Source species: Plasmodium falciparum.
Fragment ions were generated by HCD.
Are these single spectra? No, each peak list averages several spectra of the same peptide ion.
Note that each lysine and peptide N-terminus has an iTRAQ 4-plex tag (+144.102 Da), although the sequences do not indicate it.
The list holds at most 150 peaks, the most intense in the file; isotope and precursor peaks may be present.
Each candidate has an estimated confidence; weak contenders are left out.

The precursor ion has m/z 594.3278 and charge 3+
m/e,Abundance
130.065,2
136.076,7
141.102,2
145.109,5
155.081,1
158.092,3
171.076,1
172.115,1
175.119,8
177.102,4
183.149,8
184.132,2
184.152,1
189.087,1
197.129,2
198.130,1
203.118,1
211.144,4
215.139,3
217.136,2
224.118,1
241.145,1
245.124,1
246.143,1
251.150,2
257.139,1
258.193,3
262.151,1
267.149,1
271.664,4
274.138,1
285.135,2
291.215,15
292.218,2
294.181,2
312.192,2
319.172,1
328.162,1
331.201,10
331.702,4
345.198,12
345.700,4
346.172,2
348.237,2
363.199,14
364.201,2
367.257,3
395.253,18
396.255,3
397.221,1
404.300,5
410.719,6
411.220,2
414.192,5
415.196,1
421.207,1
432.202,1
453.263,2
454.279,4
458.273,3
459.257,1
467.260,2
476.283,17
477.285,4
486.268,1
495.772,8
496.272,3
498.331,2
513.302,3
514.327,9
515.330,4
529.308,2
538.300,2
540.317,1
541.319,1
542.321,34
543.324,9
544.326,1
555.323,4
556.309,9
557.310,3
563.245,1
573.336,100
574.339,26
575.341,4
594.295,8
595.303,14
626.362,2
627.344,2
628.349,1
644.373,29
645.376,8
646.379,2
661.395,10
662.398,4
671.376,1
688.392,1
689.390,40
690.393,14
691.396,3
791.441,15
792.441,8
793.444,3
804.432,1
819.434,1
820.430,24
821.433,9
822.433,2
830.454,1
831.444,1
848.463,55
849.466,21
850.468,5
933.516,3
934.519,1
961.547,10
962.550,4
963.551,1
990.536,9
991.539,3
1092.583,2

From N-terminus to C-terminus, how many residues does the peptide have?
Its length is 14 residues.

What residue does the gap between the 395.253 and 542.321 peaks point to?
The separation is 147.068, consistent with phenylalanine (F) at residue mass 147.068.

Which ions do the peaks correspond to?
y1: 175.119
y2: 262.151
y3: 363.199
y4: 476.283
y5: 573.336
y6: 644.373
y7: 791.441
y8: 848.463
y9: 961.547
y10: 1092.583
b1: 258.193
b2: 395.253
b2(2+): 198.130
b3: 542.321
b3(2+): 271.664
b4: 689.390
b4(2+): 345.198
b5: 820.430
b5(2+): 410.719
b6: 933.516
b6(2+): 467.260
b7: 990.536
b7(2+): 495.772
y1-17: 158.092
y2-17: 245.124
y3-17: 346.172
y4-18: 458.273
y4-17: 459.257
y5-18: 555.323
y5-17: 556.309
y6-18: 626.362
y6-17: 627.344
y8-18: 830.454
y8-17: 831.444
b4-18: 671.376
a2: 367.257
a3: 514.327
a4: 661.395
a5: 792.441
a7: 962.550
int(TS-18): 171.076
int(PL-28): 183.149
int(TS): 189.087
int(LT-18): 197.129
int(PL): 211.144
int(LT): 215.139
int(HF-28): 257.139
int(HF): 285.135
int(PLT-18): 294.181
int(PLT): 312.192
int(HFF): 432.202
int(HFFM): 563.245
cleaved tag: 145.109
int(PL-28) 13C: 184.152
b4(2+) 13C: 345.700
y3 13C: 364.201
b2 13C: 396.255
b5(2+) 13C: 411.220
y4 13C: 477.285
b7(2+) 13C: 496.272
a3 13C: 515.330
b3 13C: 543.324
b3 13C2: 544.326
y5-17 13C: 557.310
y5 13C: 574.339
y5 13C2: 575.341
y6-17 13C: 628.349
y6 13C: 645.376
y6 13C2: 646.379
a4 13C: 662.398
b4 13C: 690.393
b4 13C2: 691.396
a5 13C: 793.444
b5 13C: 821.433
b5 13C2: 822.433
y8 13C: 849.466
y8 13C2: 850.468
b6 13C: 934.519
a7 13C: 963.551
b7 13C: 991.539

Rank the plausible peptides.
LHFFMIGFAPLTSR
Probability correct: 0.99

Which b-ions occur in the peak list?
b1, b2, b3, b4, b5, b6 and b7.

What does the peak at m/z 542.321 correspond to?
The signal at m/z 542.321 corresponds to b3, namely the first 3 residues (LHF), charge 1+.

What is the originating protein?
Tubulin beta chain (PF10_0084, Q7KQL5), residues 263 to 276.